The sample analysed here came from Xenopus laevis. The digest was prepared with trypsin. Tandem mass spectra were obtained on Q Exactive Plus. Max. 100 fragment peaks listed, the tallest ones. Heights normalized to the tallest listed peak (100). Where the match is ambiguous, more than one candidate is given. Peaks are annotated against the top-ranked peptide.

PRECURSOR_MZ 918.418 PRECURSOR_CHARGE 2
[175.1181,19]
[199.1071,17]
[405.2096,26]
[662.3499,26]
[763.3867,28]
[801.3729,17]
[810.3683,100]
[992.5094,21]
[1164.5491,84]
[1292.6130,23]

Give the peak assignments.
175.1181,y1
405.2096,y3
662.3499,y6
763.3867,y7
992.5094,y9
1164.5491,y11
1292.6130,y12
810.3683,y15^2
801.3729,y15-H2O^2
199.1071,internal PT

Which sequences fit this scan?
- TDPTEQGDTQTGTVTER [0.99]

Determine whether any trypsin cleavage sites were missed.
Missed cleavages: none.

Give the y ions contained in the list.
y1, y3, y6, y7, y9, y11, y12 and y15.

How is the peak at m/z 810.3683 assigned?
You are looking at y15^2 at m/z 810.3683, which corresponds to the last 15 residues (PTEQGDTQTGTVTER), charge 2+.